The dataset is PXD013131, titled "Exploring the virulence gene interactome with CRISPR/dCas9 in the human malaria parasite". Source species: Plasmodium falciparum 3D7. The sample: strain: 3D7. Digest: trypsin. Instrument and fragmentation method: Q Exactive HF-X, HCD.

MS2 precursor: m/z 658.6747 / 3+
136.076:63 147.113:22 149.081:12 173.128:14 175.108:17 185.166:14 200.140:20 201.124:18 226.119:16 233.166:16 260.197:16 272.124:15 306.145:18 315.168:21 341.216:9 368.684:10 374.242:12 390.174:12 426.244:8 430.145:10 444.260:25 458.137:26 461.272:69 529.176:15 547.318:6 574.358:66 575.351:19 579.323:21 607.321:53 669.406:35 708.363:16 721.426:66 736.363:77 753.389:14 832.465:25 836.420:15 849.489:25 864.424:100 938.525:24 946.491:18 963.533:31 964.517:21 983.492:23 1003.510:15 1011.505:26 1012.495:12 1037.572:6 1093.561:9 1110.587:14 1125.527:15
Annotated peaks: [(147.113, "y1"), (260.197, "y2"), (374.242, "y3"), (461.272, "y4"), (574.358, "y5"), (721.426, "y6"), (849.489, "y7"), (963.533, "y8"), (1110.587, "y9"), (444.260, "b4"), (607.321, "b5"), (736.363, "b6"), (368.684, "b6++"), (864.424, "b7"), (1011.505, "b8"), (1125.527, "b9"), (832.465, "y7-NH3"), (946.491, "y8-NH3"), (1093.561, "y9-NH3"), (426.244, "b4-H2O"), (579.323, "a5"), (983.492, "a8"), (173.128, "int. LS-CO"), (201.124, "int. LS"), (315.168, "int. LSN"), (136.076, "immonium Y")]
Proposed sequence: SRLSYEQFNQFLSNIK
Certainty: very high, 99%
Theoretical neutral mass: 1973.0007 Da | Explained intensity: 69% | Backbone bonds with an ion: 12 of 15 | From protein: At4g15545-like C-terminal domain-containing protein (PF3D7_0914400, Q8I308) | Residues the ladder does not order: S1-S4